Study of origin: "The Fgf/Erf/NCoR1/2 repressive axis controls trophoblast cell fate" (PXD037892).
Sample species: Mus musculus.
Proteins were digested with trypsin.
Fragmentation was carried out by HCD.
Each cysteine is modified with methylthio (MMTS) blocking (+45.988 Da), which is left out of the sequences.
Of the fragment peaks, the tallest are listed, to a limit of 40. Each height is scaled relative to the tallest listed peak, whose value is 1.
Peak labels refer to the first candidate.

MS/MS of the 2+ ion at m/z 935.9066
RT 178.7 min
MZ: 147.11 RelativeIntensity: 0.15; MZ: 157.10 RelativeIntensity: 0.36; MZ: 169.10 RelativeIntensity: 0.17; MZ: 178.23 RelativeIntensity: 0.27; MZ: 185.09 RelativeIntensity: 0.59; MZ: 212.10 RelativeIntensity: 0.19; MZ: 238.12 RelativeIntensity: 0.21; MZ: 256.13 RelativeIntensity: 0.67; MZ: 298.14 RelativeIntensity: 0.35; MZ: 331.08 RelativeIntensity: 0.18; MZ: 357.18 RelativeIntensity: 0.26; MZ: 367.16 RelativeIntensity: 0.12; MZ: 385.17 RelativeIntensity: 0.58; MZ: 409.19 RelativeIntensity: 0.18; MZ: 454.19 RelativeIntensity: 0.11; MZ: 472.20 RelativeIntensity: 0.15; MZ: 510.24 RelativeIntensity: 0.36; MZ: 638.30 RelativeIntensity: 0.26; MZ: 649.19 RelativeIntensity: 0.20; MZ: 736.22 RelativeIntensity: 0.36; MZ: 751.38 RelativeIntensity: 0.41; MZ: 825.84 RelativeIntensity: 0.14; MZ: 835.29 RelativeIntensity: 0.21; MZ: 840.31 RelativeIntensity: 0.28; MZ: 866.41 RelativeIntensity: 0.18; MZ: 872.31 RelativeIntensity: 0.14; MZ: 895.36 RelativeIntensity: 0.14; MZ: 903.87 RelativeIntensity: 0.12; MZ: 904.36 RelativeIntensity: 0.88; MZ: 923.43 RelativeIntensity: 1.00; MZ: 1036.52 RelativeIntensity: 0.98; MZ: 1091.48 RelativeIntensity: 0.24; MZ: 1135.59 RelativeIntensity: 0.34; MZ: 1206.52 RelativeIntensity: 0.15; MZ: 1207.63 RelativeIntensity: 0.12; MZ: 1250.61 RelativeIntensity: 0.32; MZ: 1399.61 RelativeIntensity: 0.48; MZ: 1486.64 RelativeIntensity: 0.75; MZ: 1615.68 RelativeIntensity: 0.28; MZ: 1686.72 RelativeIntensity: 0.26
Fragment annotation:
147.11 → y1
409.19 → y3
510.24 → y4
638.30 → y5
751.38 → y6
866.41 → y7
923.43 → y8
1036.52 → y9
1135.59 → y10
1250.61 → y11
1399.61 → y12
1486.64 → y13
1615.68 → y14
1686.72 → y15
185.09 → b2
256.13 → b3
385.17 → b4
472.20 → b5
736.22 → b7
835.29 → b8
238.12 → b3-18
367.16 → b4-18
454.19 → b5-18
157.10 → a2
357.18 → a4
169.10 → internal PA
298.14 → internal PAE
649.19 → internal PAESCD
Best candidate: SPAESCDVLGDIQTCIK (prob. 99%)
Modifications: only the fixed ones; Elemental formula: C75H127N19O28S4; Calculated monoisotopic mass: 1869.7981 Da; Precursor mass error: +0.3 ppm; Matched intensity: 78%; Cleavages seen: 14 of 16; Order taken from the database: S1-P2, C15-I16